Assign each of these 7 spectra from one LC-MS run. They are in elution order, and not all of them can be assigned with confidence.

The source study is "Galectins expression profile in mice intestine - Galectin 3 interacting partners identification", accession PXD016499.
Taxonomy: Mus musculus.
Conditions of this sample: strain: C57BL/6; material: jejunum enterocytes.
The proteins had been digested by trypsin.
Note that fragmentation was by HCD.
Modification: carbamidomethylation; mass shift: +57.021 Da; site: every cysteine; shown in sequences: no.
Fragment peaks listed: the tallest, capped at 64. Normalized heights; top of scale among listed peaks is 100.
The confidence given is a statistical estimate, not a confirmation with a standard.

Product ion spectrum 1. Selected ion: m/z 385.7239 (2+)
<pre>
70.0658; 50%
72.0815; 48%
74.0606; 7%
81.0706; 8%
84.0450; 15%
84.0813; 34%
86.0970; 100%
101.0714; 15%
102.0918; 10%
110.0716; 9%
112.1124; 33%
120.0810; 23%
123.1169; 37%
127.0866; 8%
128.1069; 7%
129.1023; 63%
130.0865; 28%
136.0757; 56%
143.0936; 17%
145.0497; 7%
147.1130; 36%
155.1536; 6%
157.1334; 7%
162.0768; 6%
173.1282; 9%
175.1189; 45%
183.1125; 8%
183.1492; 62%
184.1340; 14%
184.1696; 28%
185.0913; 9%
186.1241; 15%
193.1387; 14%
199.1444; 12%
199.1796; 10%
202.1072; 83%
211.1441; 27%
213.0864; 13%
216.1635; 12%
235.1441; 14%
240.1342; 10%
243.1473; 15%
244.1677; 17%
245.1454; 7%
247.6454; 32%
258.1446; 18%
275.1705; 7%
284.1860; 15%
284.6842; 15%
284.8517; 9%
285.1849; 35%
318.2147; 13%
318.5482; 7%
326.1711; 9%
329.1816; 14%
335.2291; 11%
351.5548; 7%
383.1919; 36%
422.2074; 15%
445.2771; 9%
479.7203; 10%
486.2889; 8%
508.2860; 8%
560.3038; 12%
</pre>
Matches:
- [Delta:H(2)C(2)]-LADGLQK, probable, 90%
Mass error: -0.2 ppm
Matched intensity: 37%
Precursor neutral mass: 769.433 Da
Labelled peaks:
<pre>
70.0658; 50% "?"
72.0815; 48% "?"
74.0606; 7% "?"
81.0706; 8% "?"
84.0450; 15% "imm(Q-17)"
84.0813; 34% "imm(K-17)"
86.0970; 100% "imm(L/I)"
101.0714; 15% "imm(Q)"
102.0918; 10% "?"
110.0716; 9% "?"
112.1124; 33% "a1"
120.0810; 23% "?"
123.1169; 37% "?"
127.0866; 8% "?"
128.1069; 7% "?"
129.1023; 63% "y1-18"
130.0865; 28% "y1-17"
136.0757; 56% "?"
143.0936; 17% "?"
145.0497; 7% "?"
147.1130; 36% "y1"
155.1536; 6% "?"
157.1334; 7% "?"
162.0768; 6% "?"
173.1282; 9% "?"
175.1189; 45% "?"
183.1125; 8% "?"
183.1492; 62% "a2"
184.1340; 14% "?"
184.1696; 28% "?"
185.0913; 9% "?"
186.1241; 15% "?"
193.1387; 14% "?"
199.1444; 12% "?"
199.1796; 10% "?"
202.1072; 83% "?"
211.1441; 27% "b2"
213.0864; 13% "?"
216.1635; 12% "?"
235.1441; 14% "?"
240.1342; 10% "?"
243.1473; 15% "?"
244.1677; 17% "?"
245.1454; 7% "?"
247.6454; 32% "?"
258.1446; 18% "y2-17"
275.1705; 7% "y2"
284.1860; 15% "?"
284.6842; 15% "?"
284.8517; 9% "?"
285.1849; 35% "?"
318.2147; 13% "?"
318.5482; 7% "?"
326.1711; 9% "b3"
329.1816; 14% "?"
335.2291; 11% "?"
351.5548; 7% "?"
383.1919; 36% "b4"
422.2074; 15% "?"
445.2771; 9% "y4"
479.7203; 10% "?"
486.2889; 8% "?"
508.2860; 8% "?"
560.3038; 12% "y5"
</pre>

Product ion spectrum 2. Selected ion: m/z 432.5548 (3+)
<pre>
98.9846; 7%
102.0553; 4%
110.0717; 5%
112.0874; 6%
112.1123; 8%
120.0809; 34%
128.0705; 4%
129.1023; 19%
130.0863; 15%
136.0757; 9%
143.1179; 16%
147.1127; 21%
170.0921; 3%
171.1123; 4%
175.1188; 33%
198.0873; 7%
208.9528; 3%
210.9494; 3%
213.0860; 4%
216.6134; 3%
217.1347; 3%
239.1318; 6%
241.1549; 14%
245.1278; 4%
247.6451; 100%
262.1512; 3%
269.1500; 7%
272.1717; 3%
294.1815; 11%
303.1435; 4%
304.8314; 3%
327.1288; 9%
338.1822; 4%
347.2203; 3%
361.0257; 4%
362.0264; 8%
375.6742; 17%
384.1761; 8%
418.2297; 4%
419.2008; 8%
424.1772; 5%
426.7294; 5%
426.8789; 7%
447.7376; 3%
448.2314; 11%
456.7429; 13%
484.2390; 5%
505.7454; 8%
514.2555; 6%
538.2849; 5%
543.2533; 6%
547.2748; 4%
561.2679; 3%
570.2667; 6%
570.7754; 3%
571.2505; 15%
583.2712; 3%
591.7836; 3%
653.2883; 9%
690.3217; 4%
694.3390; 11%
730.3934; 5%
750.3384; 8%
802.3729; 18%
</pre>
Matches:
- [Delta:H(2)C(2)]-LEDFRDYRR, favoured, 80%
Precursor neutral mass: 1294.643 Da
Labelled peaks:
<pre>
98.9846; 7% "?"
102.0553; 4% "imm(E)"
110.0717; 5% "?"
112.0874; 6% "imm(R-17)"
112.1123; 8% "a1"
120.0809; 34% "imm(F)"
128.0705; 4% "?"
129.1023; 19% "?"
130.0863; 15% "?"
136.0757; 9% "imm(Y)"
143.1179; 16% "?"
147.1127; 21% "?"
170.0921; 3% "?"
171.1123; 4% "?"
175.1188; 33% "y1"
198.0873; 7% "?"
208.9528; 3% "?"
210.9494; 3% "?"
213.0860; 4% "?"
216.6134; 3% "?"
217.1347; 3% "?"
239.1318; 6% "y3-17^2+"
241.1549; 14% "a2"
245.1278; 4% "?"
247.6451; 100% "y3^2+"
262.1512; 3% "?"
269.1500; 7% "b2"
272.1717; 3% "?"
294.1815; 11% "?"
303.1435; 4% "?"
304.8314; 3% "y6^3+"
327.1288; 9% "?"
338.1822; 4% "?"
347.2203; 3% "?"
361.0257; 4% "?"
362.0264; 8% "?"
375.6742; 17% "?"
384.1761; 8% "b3"
418.2297; 4% "?"
419.2008; 8% "internal DFR"
424.1772; 5% "?"
426.7294; 5% "?"
426.8789; 7% "prec-17^3+"
447.7376; 3% "y6-18^2+"
448.2314; 11% "y6-17^2+"
456.7429; 13% "y6^2+"
484.2390; 5% "?"
505.7454; 8% "y7-17^2+"
514.2555; 6% "y7^2+"
538.2849; 5% "?"
543.2533; 6% "?"
547.2748; 4% "?"
561.2679; 3% "b8^2+"
570.2667; 6% "y8-17^2+"
570.7754; 3% "?"
571.2505; 15% "?"
583.2712; 3% "?"
591.7836; 3% "?"
653.2883; 9% "?"
690.3217; 4% "?"
694.3390; 11% "?"
730.3934; 5% "?"
750.3384; 8% "?"
802.3729; 18% "b6"
</pre>

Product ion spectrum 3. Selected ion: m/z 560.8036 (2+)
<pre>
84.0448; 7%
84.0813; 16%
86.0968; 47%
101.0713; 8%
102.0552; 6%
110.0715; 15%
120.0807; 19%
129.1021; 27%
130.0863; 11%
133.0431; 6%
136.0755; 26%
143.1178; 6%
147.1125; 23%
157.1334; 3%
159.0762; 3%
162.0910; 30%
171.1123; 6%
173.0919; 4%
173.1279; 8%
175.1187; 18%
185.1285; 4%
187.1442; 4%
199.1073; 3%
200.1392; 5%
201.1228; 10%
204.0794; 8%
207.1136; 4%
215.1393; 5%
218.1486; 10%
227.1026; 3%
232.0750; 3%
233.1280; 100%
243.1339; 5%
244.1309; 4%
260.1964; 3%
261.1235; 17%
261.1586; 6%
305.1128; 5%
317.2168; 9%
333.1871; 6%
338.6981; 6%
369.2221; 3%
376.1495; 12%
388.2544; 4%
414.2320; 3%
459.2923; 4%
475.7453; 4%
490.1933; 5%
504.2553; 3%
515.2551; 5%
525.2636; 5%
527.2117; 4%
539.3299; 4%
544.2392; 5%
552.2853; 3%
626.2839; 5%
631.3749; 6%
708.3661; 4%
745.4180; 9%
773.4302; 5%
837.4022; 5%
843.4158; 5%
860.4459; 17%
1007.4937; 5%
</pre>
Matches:
- [Acetyl]-GVKFIDASNK, outside chance, 25%
- TYPQSPKTAK, outside chance, 15%
Precursor neutral mass: 1119.593 Da
Labelled peaks (best match):
<pre>
84.0448; 7% "?"
84.0813; 16% "imm(K-17)"
86.0968; 47% "imm(L/I)"
101.0713; 8% "?"
102.0552; 6% "?"
110.0715; 15% "?"
120.0807; 19% "imm(F)"
129.1021; 27% "y1-18"
130.0863; 11% "y1-17"
133.0431; 6% "?"
136.0755; 26% "?"
143.1178; 6% "?"
147.1125; 23% "y1"
157.1334; 3% "?"
159.0762; 3% "?"
162.0910; 30% "?"
171.1123; 6% "a2"
173.0919; 4% "?"
173.1279; 8% "?"
175.1187; 18% "?"
185.1285; 4% "?"
187.1442; 4% "?"
199.1073; 3% "b2"
200.1392; 5% "?"
201.1228; 10% "?"
204.0794; 8% "?"
207.1136; 4% "?"
215.1393; 5% "?"
218.1486; 10% "?"
227.1026; 3% "?"
232.0750; 3% "?"
233.1280; 100% "?"
243.1339; 5% "?"
244.1309; 4% "y2-17"
260.1964; 3% "?"
261.1235; 17% "?"
261.1586; 6% "y2"
305.1128; 5% "?"
317.2168; 9% "?"
333.1871; 6% "?"
338.6981; 6% "?"
369.2221; 3% "?"
376.1495; 12% "?"
388.2544; 4% "?"
414.2320; 3% "?"
459.2923; 4% "?"
475.7453; 4% "?"
490.1933; 5% "?"
504.2553; 3% "?"
515.2551; 5% "?"
525.2636; 5% "?"
527.2117; 4% "?"
539.3299; 4% "?"
544.2392; 5% "?"
552.2853; 3% "prec-17^2+"
626.2839; 5% "?"
631.3749; 6% "?"
708.3661; 4% "?"
745.4180; 9% "a7"
773.4302; 5% "b7"
837.4022; 5% "?"
843.4158; 5% "b8-17"
860.4459; 17% "b8"
1007.4937; 5% "?"
</pre>

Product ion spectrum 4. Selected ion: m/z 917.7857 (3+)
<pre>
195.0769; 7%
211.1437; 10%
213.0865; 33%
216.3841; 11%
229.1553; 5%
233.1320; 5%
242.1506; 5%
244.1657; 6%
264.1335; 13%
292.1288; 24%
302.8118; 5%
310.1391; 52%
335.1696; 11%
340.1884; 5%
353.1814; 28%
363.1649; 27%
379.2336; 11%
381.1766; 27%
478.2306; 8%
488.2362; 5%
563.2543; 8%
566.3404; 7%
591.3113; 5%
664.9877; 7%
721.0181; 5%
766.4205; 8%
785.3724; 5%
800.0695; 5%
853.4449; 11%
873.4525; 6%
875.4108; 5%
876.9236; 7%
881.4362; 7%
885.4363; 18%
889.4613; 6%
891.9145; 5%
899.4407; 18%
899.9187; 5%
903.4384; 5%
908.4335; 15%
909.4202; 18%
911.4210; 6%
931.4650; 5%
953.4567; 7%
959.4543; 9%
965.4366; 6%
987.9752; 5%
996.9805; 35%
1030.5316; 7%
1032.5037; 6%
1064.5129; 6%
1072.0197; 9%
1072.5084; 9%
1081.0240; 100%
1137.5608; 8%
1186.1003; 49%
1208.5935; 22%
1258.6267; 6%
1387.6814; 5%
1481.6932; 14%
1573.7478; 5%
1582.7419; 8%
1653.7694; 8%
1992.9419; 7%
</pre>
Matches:
- [Delta:H(2)C(2)]-EGPAPIPAPLEATGSEPTEDAEGHKPK, probable, 85%
Mass error: -1.7 ppm
Matched intensity: 68%
Precursor neutral mass: 2750.335 Da
Labelled peaks:
<pre>
195.0769; 7% "b2-18"
211.1437; 10% "internal PI"
213.0865; 33% "b2"
216.3841; 11% "?"
229.1553; 5% "?"
233.1320; 5% "?"
242.1506; 5% "?"
244.1657; 6% "y2"
264.1335; 13% "?"
292.1288; 24% "b3-18"
302.8118; 5% "?"
310.1391; 52% "b3"
335.1696; 11% "?"
340.1884; 5% "internal PLE"
353.1814; 28% "a4"
363.1649; 27% "b4-18"
379.2336; 11% "internal PAPI"
381.1766; 27% "b4"
478.2306; 8% "b5"
488.2362; 5% "?"
563.2543; 8% "?"
566.3404; 7% "y5"
591.3113; 5% "b6"
664.9877; 7% "?"
721.0181; 5% "?"
766.4205; 8% "y7"
785.3724; 5% "?"
800.0695; 5% "?"
853.4449; 11% "?"
873.4525; 6% "?"
875.4108; 5% "?"
876.9236; 7% "?"
881.4362; 7% "y8"
885.4363; 18% "?"
889.4613; 6% "?"
891.9145; 5% "y17^2+"
899.4407; 18% "?"
899.9187; 5% "?"
903.4384; 5% "?"
908.4335; 15% "?"
909.4202; 18% "?"
911.4210; 6% "?"
931.4650; 5% "?"
953.4567; 7% "?"
959.4543; 9% "?"
965.4366; 6% "?"
987.9752; 5% "y19-18^2+"
996.9805; 35% "y19^2+"
1030.5316; 7% "?"
1032.5037; 6% "y20^2+"
1064.5129; 6% "?"
1072.0197; 9% "y21-18^2+"
1072.5084; 9% "y21-17^2+"
1081.0240; 100% "y21^2+"
1137.5608; 8% "y22^2+"
1186.1003; 49% "y23^2+"
1208.5935; 22% "y11"
1258.6267; 6% "?"
1387.6814; 5% "?"
1481.6932; 14% "y14"
1573.7478; 5% "?"
1582.7419; 8% "y15"
1653.7694; 8% "y16"
1992.9419; 7% "y19"
</pre>

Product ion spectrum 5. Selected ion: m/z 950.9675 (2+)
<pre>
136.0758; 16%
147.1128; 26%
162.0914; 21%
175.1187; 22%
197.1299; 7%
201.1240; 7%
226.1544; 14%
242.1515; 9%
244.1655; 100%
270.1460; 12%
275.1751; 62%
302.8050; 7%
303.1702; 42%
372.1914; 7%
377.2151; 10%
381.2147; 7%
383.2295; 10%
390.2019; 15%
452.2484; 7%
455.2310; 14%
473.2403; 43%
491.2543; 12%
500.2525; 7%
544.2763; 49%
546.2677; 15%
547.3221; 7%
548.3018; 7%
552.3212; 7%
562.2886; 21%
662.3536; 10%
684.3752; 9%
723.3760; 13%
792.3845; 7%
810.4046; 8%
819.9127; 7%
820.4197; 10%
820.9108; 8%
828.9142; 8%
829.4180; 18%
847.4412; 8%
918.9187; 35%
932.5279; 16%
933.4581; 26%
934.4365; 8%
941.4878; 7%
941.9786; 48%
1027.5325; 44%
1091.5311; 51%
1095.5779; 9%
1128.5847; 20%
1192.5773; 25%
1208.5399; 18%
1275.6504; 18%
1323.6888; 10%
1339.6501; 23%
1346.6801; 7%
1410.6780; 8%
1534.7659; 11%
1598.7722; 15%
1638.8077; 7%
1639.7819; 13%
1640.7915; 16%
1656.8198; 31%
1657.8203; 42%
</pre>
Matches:
- [Delta:H(2)C(2)]-IYSTAFTPM[Oxidation]YHAVTTR, probable, 85%
Mass error: +0.8 ppm
Matched intensity: 49%
Precursor neutral mass: 1899.920 Da
Labelled peaks:
<pre>
136.0758; 16% "imm(Y)"
147.1128; 26% "?"
162.0914; 21% "?"
175.1187; 22% "y1"
197.1299; 7% "?"
201.1240; 7% "internal VT"
226.1544; 14% "?"
242.1515; 9% "?"
244.1655; 100% "?"
270.1460; 12% "?"
275.1751; 62% "a2"
302.8050; 7% "?"
303.1702; 42% "b2"
372.1914; 7% "b3-18"
377.2151; 10% "y3"
381.2147; 7% "?"
383.2295; 10% "?"
390.2019; 15% "b3"
452.2484; 7% "?"
455.2310; 14% "?"
473.2403; 43% "b4-18"
491.2543; 12% "b4"
500.2525; 7% "?"
544.2763; 49% "b5-18"
546.2677; 15% "y9^2+"
547.3221; 7% "y5"
548.3018; 7% "?"
552.3212; 7% "?"
562.2886; 21% "b5"
662.3536; 10% "?"
684.3752; 9% "y6"
723.3760; 13% "?"
792.3845; 7% "b7-18"
810.4046; 8% "b7"
819.9127; 7% "?"
820.4197; 10% "?"
820.9108; 8% "?"
828.9142; 8% "?"
829.4180; 18% "?"
847.4412; 8% "y7"
918.9187; 35% "?"
932.5279; 16% "?"
933.4581; 26% "?"
934.4365; 8% "?"
941.4878; 7% "?"
941.9786; 48% "?"
1027.5325; 44% "y9-64"
1091.5311; 51% "y9"
1095.5779; 9% "?"
1128.5847; 20% "y10-64"
1192.5773; 25% "y10"
1208.5399; 18% "?"
1275.6504; 18% "y11-64"
1323.6888; 10% "?"
1339.6501; 23% "y11"
1346.6801; 7% "y12-64"
1410.6780; 8% "y12"
1534.7659; 11% "y14-64"
1598.7722; 15% "y14"
1638.8077; 7% "?"
1639.7819; 13% "?"
1640.7915; 16% "?"
1656.8198; 31% "?"
1657.8203; 42% "?"
</pre>

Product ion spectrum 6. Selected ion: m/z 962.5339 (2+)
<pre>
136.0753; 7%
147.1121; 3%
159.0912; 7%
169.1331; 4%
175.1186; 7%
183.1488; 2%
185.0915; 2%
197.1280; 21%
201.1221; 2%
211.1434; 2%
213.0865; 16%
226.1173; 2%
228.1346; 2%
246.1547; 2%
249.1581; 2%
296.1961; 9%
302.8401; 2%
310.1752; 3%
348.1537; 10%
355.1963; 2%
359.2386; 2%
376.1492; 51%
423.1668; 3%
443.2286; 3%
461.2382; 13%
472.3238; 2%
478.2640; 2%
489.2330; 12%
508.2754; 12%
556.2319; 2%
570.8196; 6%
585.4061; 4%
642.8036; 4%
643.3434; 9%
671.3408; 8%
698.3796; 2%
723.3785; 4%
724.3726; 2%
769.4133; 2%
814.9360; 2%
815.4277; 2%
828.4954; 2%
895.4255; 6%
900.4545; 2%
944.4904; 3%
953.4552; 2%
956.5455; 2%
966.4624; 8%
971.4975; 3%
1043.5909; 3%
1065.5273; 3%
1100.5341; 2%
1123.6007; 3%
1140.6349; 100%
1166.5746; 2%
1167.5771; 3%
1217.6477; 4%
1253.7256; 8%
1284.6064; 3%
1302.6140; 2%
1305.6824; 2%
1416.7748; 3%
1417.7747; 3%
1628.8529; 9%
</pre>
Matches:
- [Delta:H(2)C(2)]-LGVPDYIPSQQDILLAR, probable, 90%
Mass error: +3.5 ppm
Matched intensity: 76%
Precursor neutral mass: 1923.053 Da
Labelled peaks:
<pre>
136.0753; 7% "imm(Y)"
147.1121; 3% "?"
159.0912; 7% "?"
169.1331; 4% "a2"
175.1186; 7% "y1"
183.1488; 2% "internal IP-28"
185.0915; 2% "internal PS"
197.1280; 21% "b2"
201.1221; 2% "?"
211.1434; 2% "internal IP"
213.0865; 16% "internal PD"
226.1173; 2% "?"
228.1346; 2% "?"
246.1547; 2% "y2"
249.1581; 2% "?"
296.1961; 9% "b3"
302.8401; 2% "?"
310.1752; 3% "?"
348.1537; 10% "?"
355.1963; 2% "?"
359.2386; 2% "y3"
376.1492; 51% "internal PDY"
423.1668; 3% "?"
443.2286; 3% "?"
461.2382; 13% "internal YIPS"
472.3238; 2% "y4"
478.2640; 2% "?"
489.2330; 12% "internal PDYI"
508.2754; 12% "b5"
556.2319; 2% "internal PSQQD"
570.8196; 6% "y10^2+"
585.4061; 4% "y5"
642.8036; 4% "?"
643.3434; 9% "a6"
671.3408; 8% "b6"
698.3796; 2% "?"
723.3785; 4% "?"
724.3726; 2% "?"
769.4133; 2% "?"
814.9360; 2% "y14^2+"
815.4277; 2% "?"
828.4954; 2% "y7"
895.4255; 6% "?"
900.4545; 2% "?"
944.4904; 3% "?"
953.4552; 2% "?"
956.5455; 2% "y8"
966.4624; 8% "?"
971.4975; 3% "?"
1043.5909; 3% "y9"
1065.5273; 3% "?"
1100.5341; 2% "?"
1123.6007; 3% "y10-17"
1140.6349; 100% "y10"
1166.5746; 2% "?"
1167.5771; 3% "?"
1217.6477; 4% "?"
1253.7256; 8% "y11"
1284.6064; 3% "?"
1302.6140; 2% "?"
1305.6824; 2% "?"
1416.7748; 3% "y12"
1417.7747; 3% "y12 iso1"
1628.8529; 9% "y14"
</pre>

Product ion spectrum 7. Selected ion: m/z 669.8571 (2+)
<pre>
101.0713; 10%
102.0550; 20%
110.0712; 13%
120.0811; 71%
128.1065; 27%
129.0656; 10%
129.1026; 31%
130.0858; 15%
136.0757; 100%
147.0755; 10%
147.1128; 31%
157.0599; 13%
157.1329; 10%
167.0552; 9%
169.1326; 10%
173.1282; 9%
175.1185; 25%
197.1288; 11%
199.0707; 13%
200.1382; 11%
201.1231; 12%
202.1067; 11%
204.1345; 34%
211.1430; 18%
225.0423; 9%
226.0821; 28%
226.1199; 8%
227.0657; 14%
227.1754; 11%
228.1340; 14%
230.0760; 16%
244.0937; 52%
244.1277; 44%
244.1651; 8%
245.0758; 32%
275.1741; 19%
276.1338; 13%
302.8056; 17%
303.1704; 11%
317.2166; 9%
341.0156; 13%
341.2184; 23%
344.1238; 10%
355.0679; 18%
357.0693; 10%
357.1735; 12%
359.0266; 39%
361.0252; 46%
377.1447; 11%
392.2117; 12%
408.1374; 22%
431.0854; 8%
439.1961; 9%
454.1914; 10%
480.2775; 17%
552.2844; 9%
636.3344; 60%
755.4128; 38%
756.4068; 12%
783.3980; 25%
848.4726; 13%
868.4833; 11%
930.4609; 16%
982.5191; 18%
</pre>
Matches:
- [Acetyl]-SNLNIFQYIGK, favoured, 70%
Precursor neutral mass: 1337.700 Da
Labelled peaks:
<pre>
101.0713; 10% "imm(Q)"
102.0550; 20% "a1"
110.0712; 13% "?"
120.0811; 71% "imm(F)"
128.1065; 27% "?"
129.0656; 10% "?"
129.1026; 31% "y1-18"
130.0858; 15% "y1-17"
136.0757; 100% "imm(Y)"
147.0755; 10% "?"
147.1128; 31% "y1"
157.0599; 13% "?"
157.1329; 10% "?"
167.0552; 9% "?"
169.1326; 10% "?"
173.1282; 9% "?"
175.1185; 25% "?"
197.1288; 11% "?"
199.0707; 13% "?"
200.1382; 11% "?"
201.1231; 12% "?"
202.1067; 11% "?"
204.1345; 34% "y2"
211.1430; 18% "?"
225.0423; 9% "?"
226.0821; 28% "b2-18"
226.1199; 8% "?"
227.0657; 14% "b2-17"
227.1754; 11% "?"
228.1340; 14% "?"
230.0760; 16% "?"
244.0937; 52% "b2"
244.1277; 44% "?"
244.1651; 8% "?"
245.0758; 32% "?"
275.1741; 19% "?"
276.1338; 13% "?"
302.8056; 17% "?"
303.1704; 11% "?"
317.2166; 9% "y3"
341.0156; 13% "?"
341.2184; 23% "internal LNI"
344.1238; 10% "?"
355.0679; 18% "?"
357.0693; 10% "?"
357.1735; 12% "b3"
359.0266; 39% "?"
361.0252; 46% "?"
377.1447; 11% "?"
392.2117; 12% "?"
408.1374; 22% "?"
431.0854; 8% "?"
439.1961; 9% "internal FQY"
454.1914; 10% "b4-17"
480.2775; 17% "y4"
552.2844; 9% "?"
636.3344; 60% "?"
755.4128; 38% "y6"
756.4068; 12% "?"
783.3980; 25% "?"
848.4726; 13% "?"
868.4833; 11% "y7"
930.4609; 16% "?"
982.5191; 18% "y8"
</pre>